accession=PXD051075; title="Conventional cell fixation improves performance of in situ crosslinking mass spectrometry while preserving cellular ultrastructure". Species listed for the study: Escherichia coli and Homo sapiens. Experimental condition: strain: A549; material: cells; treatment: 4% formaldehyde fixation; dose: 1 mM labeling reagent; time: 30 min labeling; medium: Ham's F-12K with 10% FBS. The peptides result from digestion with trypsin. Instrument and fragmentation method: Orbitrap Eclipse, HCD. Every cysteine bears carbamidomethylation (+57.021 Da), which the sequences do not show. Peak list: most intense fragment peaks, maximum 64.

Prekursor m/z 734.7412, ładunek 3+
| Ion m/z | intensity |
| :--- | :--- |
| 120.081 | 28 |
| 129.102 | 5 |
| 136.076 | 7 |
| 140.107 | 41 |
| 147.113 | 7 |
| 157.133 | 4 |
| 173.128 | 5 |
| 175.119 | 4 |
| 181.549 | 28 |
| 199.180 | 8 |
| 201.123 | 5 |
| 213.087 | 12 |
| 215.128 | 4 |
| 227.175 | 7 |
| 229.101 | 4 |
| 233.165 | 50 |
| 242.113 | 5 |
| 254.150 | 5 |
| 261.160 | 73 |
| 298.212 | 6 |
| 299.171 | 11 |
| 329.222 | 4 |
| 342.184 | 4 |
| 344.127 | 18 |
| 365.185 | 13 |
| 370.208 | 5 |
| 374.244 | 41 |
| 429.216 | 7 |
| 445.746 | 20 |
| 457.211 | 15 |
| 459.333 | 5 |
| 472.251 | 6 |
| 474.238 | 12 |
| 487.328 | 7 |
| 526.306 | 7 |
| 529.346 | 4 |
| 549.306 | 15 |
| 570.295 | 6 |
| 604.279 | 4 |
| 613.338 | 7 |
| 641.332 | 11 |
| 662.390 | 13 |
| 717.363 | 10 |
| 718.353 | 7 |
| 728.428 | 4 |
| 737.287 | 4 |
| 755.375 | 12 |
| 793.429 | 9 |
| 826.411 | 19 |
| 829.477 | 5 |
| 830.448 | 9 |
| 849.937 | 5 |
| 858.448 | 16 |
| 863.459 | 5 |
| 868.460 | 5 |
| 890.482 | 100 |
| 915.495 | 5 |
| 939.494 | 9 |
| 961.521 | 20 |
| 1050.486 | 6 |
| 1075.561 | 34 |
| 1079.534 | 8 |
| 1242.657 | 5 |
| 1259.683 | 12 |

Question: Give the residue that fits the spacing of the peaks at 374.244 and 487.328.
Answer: Delta = 113.084; match: leucine or isoleucine (L/I) (residue mass 113.084).

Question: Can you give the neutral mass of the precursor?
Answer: The calculation (m/z − 1.00728) × 3 returns 2201.202 Da.

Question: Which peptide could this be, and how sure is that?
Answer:
  FLILPDMLK[+56.0262]NAPMLK[+56.0262]SMK [highly likely, 90%]

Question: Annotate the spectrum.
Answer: 890.48 (y7+), 261.16 (b2+), 233.17 (a2+), 374.24 (b3+), 1075.56 (y9+), 120.08 (Imm-F), 445.75 (y7++), 961.52 (y8+), 344.13 (internal PDM), 858.45 (y14++), 549.31 (y4+), 457.21 (internal LPDM), 365.19 (y3+), 662.39 (y5+), 755.38 (internal PDMLK[+56.0262]N), 1259.68 (y10+), 213.09 (internal PD), 299.17 (internal K[+56.0262]N), 641.33 (internal PDMLK[+56.0262]), 793.43 (y6+), 830.45 (b7+), 199.18 (internal LI-CO), 487.33 (b4+), 526.31 (internal PMLK[+56.0262]), 147.11 (y1+), 227.18 (internal LI), 613.34 (internal PMLK[+56.0262]S), 298.21 (internal LK[+56.0262]), 129.10 (y1-H2O+), 370.21 (internal K[+56.0262]NA), 459.33 (a4+), 1242.66 (y10-NH3+), 849.94 (y14-NH3++), 229.10 (internal PM), 342.18 (internal PML)

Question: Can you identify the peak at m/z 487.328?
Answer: The signal at m/z 487.328 is annotated b4+: the first 4 residues (FLIL), charge 1+.

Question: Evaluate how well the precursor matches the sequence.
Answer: Calculated m/z 734.7415 implies an error of -0.4 ppm.

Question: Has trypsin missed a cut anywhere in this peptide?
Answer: None were missed.

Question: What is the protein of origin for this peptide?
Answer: Small nuclear ribonucleoprotein Sm D3 (SNRPD3, P62318, Homo sapiens), residues 70 to 87.